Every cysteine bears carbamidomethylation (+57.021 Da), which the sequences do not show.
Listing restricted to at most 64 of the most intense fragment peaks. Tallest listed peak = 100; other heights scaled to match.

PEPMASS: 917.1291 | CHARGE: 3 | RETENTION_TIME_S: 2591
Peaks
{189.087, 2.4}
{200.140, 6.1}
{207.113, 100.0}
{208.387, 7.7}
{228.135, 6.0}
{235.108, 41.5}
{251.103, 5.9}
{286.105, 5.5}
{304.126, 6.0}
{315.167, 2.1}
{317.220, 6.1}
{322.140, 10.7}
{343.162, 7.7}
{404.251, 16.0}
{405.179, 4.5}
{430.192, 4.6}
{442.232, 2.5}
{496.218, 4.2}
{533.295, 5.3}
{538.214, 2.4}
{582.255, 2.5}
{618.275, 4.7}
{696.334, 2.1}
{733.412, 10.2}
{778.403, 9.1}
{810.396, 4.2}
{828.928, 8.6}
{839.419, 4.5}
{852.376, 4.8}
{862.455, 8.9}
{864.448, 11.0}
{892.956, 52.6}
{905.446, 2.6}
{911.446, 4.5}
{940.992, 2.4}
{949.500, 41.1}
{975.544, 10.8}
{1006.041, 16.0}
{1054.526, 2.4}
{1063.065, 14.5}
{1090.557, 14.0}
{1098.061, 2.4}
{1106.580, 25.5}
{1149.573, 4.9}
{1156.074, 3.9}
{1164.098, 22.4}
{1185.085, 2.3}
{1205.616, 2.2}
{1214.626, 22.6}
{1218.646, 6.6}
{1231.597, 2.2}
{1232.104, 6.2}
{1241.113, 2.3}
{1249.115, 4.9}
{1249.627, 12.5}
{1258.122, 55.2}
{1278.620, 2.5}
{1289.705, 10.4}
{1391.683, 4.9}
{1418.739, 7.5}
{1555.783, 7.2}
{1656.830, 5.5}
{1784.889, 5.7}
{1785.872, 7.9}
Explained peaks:
  317.220 y3 +GIK
  404.251 y4 +S
  533.295 y5 +E
  733.412 y7 +SL
  862.455 y8 +E
  975.544 y9 +L
  1090.557 y10 +D
  1218.646 y11 +K
  1289.705 y12 +A
  1418.739 y13 +E
  1555.783 y14 +H
  778.403 y14++
  1656.830 y15 +T
  828.928 y15++
  864.448 y16++ +A
  1784.889 y17 +G
  892.956 y17++
  949.500 y18++ +L
  1006.041 y19++ +L
  1063.065 y20++ +N
  1106.580 y21++ +S
  1164.098 y22++ +D
  1214.626 y23++ +T
  1258.122 y24++ +S
  235.108 b2 +AY
  322.140 b3 +S
  538.214 b5 +TD
  852.376 b8 +SNL
  940.992 y18-NH3++
  1098.061 y21-NH3++
  1205.616 y23-H2O++
  1249.115 y24-H2O++
  1249.627 y24-NH3++
  304.126 b3-H2O
  405.179 b4-H2O
  207.113 a2
  911.446 precursor-NH3+++
  189.087 int. ST
  200.140 int. AK
  228.135 int. NL
  251.103 int. YS
  315.167 int. SNL
  430.192 int. DSNL
Call: AYSTDSNLLGATHEAKDLESLESGIK
Match confidence: 99%
Runners-up: n/a
Modified residues: none
Theoretical neutral mass: 2748.3454 Da
Mass error: +7.3 ppm
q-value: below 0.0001
Residues the ladder does not order: A1-Y2, S20-L21, G24-K26

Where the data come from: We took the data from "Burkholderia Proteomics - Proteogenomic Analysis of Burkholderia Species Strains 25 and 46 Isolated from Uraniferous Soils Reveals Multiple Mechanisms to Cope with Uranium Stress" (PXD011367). Species: Burkholderia sp. H5.7(2011). The sample: strain: SRS-46; genome: SAMN08567954; material: cells; treatment: untreated (no uranium); dose: 0 µM uranium; time: 1 day; medium: 4 M medium with 0.04% yeast extract. Protein cleavage by trypsin. Instrument = Q Exactive.